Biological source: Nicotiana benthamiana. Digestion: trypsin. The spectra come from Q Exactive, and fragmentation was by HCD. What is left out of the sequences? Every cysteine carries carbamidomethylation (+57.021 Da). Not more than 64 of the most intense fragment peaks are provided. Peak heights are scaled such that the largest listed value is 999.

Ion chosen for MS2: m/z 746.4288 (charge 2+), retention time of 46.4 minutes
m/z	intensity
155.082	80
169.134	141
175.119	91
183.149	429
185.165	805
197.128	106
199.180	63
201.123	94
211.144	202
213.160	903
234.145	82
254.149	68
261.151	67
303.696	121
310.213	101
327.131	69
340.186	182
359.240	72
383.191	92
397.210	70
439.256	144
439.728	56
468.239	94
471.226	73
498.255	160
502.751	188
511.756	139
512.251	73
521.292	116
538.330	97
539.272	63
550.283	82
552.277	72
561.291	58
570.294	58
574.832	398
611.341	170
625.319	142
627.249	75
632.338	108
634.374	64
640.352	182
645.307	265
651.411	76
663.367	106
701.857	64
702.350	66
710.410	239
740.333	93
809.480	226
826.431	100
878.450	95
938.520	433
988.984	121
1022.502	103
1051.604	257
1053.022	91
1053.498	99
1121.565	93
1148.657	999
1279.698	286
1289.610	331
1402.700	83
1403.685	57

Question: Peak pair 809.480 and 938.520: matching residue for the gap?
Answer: Measured gap 129.040 versus residue mass 129.043: a match to glutamate (E).

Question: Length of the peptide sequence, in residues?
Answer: Number of residues: 13.

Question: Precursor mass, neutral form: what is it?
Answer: Subtract 1.00728 from the m/z and multiply the result by 2: 1490.843 Da.

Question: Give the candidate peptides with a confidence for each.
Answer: VIMPLEVVLTSYK
Chance of being right: 0.99
Competing matches: -

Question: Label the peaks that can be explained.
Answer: 183.149 (internal PL-CO); 185.165 (a2); 211.144 (internal PL); 213.160 (b2); 340.186 (internal PLE); 397.210 (y3); 439.256 (internal PLEV); 471.226 (internal MPLE); 498.255 (y4); 574.832 (y10++); 611.341 (y5); 640.352 (y11++); 651.411 (internal PLEVVL); 710.410 (y6); 809.480 (y7); 938.520 (y8); 1051.604 (y9); 1148.657 (y10); 1279.698 (y11)

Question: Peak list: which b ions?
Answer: b2.